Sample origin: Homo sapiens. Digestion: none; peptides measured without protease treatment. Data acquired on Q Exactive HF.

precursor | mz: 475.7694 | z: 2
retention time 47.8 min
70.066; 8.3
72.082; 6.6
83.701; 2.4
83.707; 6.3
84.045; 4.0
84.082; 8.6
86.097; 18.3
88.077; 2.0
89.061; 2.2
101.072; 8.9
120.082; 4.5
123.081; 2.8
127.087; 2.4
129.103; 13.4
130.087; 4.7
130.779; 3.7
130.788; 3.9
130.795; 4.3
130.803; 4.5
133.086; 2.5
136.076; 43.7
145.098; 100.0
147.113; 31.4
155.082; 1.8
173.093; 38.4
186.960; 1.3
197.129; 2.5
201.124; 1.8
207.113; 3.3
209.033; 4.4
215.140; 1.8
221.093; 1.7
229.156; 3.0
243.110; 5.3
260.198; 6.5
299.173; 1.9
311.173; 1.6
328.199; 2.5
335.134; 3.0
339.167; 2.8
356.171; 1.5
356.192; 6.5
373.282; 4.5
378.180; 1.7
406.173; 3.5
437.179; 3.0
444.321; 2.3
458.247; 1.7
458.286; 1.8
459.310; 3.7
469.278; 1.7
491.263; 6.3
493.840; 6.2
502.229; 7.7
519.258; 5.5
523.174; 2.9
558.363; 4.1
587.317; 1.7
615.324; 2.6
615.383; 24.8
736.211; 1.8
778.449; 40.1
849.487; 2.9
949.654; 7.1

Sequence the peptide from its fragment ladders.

Given a precursor m/z of 475.7694 and a charge of 2+, the neutral mass equals 949.524 Da.

y ladder (C-terminus first), start = water + proton (19.018):
y1 147.113: +128.095 = K
y2 260.198: +113.085 = L/I
y3 373.282: +113.084 = L/I
y4 444.321: +71.039 = A
y5 558.363: +114.042 = N
y6 615.383: +57.020 = G
y7 778.449: +163.066 = Y
y8 849.487: +71.038 = A
Last y ion to MH+: 101.04 = T

The peptide that matches is TAYGNALIK, with a calculated mass of 949.523 Da. Telling L from I takes more than these masses.

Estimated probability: 0.99
Peak labels:
- 145.098: a2+
- 136.076: Y immonium
- 778.449: y7+
- 173.093: b2+
- 147.113: y1+
- 615.383: y6+
- 86.097: L/I immonium
- 129.103: y1-H2O+
- 84.082: K-NH3 immonium
- 356.192: internal GNAL
- 260.198: y2+
- 243.110: internal GNA
- 130.087: y1-NH3+
- 373.282: y3+
- 558.363: y5+
- 406.173: internal AYGN
- 335.134: internal YGN
- 849.487: y8+
- 444.321: y4+
- 299.173: internal NAL
- 155.082: b2-H2O+
- 221.093: internal YG